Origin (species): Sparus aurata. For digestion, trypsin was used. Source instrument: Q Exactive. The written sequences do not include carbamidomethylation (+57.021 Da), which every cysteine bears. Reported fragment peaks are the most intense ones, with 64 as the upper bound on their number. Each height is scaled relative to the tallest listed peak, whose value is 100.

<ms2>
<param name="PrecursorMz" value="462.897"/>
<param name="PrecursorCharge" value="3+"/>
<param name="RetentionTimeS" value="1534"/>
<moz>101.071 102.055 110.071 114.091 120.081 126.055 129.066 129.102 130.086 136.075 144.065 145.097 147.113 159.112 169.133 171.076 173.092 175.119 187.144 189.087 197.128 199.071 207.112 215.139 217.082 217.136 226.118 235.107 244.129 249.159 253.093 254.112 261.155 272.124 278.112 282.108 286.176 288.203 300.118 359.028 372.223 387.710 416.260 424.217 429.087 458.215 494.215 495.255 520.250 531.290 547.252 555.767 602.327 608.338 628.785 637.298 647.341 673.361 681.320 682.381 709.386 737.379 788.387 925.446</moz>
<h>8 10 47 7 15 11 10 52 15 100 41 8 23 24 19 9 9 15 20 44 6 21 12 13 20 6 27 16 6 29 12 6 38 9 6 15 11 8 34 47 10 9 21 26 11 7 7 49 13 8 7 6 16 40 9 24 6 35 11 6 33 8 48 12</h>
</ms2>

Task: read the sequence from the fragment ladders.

Precursor m/z = 462.897, charge = 3+, neutral mass = 1385.669 Da.

y ladder, starting at 19.018 for water plus a proton, read from the C-terminus:
y1 175.119: +156.101 = R
y2 288.203: +113.084 = L/I
y3 416.260: +128.057 = Q
y4 531.290: +115.030 = D
y5 602.327: +71.037 = A
y6 673.361: +71.034 = A
y7 788.387: +115.026 = D
y8 925.446: +137.059 = H
Delta mass, final y ion to intact peptide (MH+): 461.23 = an unread stretch

Together the steps give [461.23 Da]HDAADQLR, with each open stretch written as its mass. Mass does not tell L from I, so L stands for either.

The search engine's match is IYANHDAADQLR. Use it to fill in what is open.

IYAN weighs 461.227, for the gap of 461.23.
The peptide's calculated mass is 1385.669 Da.

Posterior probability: 0.99
Interpreted peaks:
  101.07 imm(Q)
  110.07 imm(H)
  136.08 imm(Y)
  175.12 y1
  249.16 a2
  288.20 y2
  416.26 y3
  520.25 y9(2+)
  531.29 y4
  547.25 y10-NH3(2+)
  555.77 y10(2+)
  602.33 y5
  628.79 y11-NH3(2+)
  637.30 y11(2+)
  673.36 y6
  788.39 y7
  925.45 y8